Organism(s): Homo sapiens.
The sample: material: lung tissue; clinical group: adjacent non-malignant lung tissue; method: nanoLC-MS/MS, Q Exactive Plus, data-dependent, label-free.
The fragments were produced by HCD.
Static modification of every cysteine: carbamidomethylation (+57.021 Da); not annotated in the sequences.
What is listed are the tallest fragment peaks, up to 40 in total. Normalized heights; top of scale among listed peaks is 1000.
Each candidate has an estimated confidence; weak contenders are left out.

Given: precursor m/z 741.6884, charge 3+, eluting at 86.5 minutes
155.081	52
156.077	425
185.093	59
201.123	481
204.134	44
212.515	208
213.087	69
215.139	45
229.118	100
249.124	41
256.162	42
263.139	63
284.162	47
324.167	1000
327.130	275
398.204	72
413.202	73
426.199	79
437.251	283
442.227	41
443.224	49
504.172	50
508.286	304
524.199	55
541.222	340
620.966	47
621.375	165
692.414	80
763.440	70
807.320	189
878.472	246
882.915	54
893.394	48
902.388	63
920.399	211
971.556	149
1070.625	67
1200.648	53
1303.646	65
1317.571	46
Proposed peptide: N(deam)ISDGFDGIPDNVDAALALPAH
Probability correct: 99%
Modified residues: deamidation on N1
Monoisotopic mass: 2222.0491 Da
Precursor error: -2.6 ppm
Matched intensity: 77%
Bond coverage: 11 of 21
Residues the ladder does not order: N1-I2, S3-G8, P10-V13, P20-A21
Ion assignments: y3 324.17, a2 201.12, y1 156.08, internal PDNVD 541.22, y5 508.29, y4 437.25, internal PDN 327.13, y9 878.47, b9 920.40, b8 807.32, y6 621.38, b2 229.12, y7 692.41, internal PDNV 426.20, y8 763.44, internal PD 213.09, y13 1303.65, b9-H2O 902.39, internal PD-CO 185.09